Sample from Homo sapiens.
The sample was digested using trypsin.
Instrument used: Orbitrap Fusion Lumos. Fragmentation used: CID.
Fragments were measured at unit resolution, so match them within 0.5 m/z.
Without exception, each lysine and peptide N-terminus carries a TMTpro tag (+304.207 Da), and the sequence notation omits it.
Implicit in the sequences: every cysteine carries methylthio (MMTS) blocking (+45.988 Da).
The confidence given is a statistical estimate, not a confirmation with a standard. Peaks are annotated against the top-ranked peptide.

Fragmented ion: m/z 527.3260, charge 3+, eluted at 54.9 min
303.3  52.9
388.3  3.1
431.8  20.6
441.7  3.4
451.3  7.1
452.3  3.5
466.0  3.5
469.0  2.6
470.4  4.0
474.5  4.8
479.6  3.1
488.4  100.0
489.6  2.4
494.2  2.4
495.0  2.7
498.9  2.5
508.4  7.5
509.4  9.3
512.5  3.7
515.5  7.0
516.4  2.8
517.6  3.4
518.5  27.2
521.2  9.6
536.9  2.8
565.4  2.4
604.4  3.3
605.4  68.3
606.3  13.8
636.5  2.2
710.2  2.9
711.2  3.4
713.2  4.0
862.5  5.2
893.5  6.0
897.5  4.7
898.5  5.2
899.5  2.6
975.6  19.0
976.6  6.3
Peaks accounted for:
- 451.3: y1+ +K
- 508.4: y2+ +G
- 605.4: y3+ +P
- 303.3: y3++
- 388.3: y5++ +GL
- 862.5: b6+
- 431.8: b6++
- 975.6: b7+ +L
- 488.4: b7++
- 536.9: b8++ +P
- 565.4: b9++ +G
- 521.2: parent-H2O+++
- 606.3: y3+ isotope
- 976.6: b7+ isotope
ID: GTTIQGLPGK
Probability correct: 0.99
Modified residues: only the fixed ones | Cleavages seen: 5 of 9 | Source protein: BRCA2-interacting transcriptional repressor EMSY (EMSY, Q7Z589) | Position in protein: 588-597 | Protein's organism: Homo sapiens | Observed mass: 1578.956 Da | Residues the ladder does not order: G1-Q5